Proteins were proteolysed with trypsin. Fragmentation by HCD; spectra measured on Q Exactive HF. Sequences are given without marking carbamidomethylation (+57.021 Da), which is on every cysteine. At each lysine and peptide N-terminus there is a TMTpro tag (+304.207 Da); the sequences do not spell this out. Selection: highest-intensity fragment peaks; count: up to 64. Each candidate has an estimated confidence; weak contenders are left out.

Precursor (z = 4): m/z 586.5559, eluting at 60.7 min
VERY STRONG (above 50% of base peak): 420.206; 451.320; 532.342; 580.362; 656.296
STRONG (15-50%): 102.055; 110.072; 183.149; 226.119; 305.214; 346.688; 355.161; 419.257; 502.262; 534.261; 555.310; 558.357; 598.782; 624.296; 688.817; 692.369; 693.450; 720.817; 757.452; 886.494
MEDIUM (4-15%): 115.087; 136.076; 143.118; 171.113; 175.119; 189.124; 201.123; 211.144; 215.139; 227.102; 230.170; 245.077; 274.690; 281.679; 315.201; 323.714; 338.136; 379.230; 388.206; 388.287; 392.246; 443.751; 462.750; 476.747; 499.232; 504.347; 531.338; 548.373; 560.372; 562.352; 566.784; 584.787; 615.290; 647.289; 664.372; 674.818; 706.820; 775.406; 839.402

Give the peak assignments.
y1 at 451.320 | y2 at 580.362 | y3 at 693.450 | b1 at 392.246 | b2 at 555.310 | b3 at 692.369 | b3++ at 346.688 | b4 at 839.402 | b4++ at 420.206 | b5++ at 476.747 | b6++ at 534.261 | b7++ at 598.782 | b8++ at 656.296 | b9++ at 720.817 | y2-H2O at 562.352 | y2-H2O++ at 281.679 | b4-CH4SO at 775.406 | b8-H2O++ at 647.289 | a3 at 664.372 | int(PL-CO) at 183.149 | int(PL) at 211.144 | int(EP) at 227.102 | int(DE) at 245.077 | imm E at 102.055 | imm H at 110.072 | imm Y at 136.076 | tag ion at 305.214

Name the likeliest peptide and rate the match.
SYHM(ox)IDEDEPLLEK
P(correct): 0.99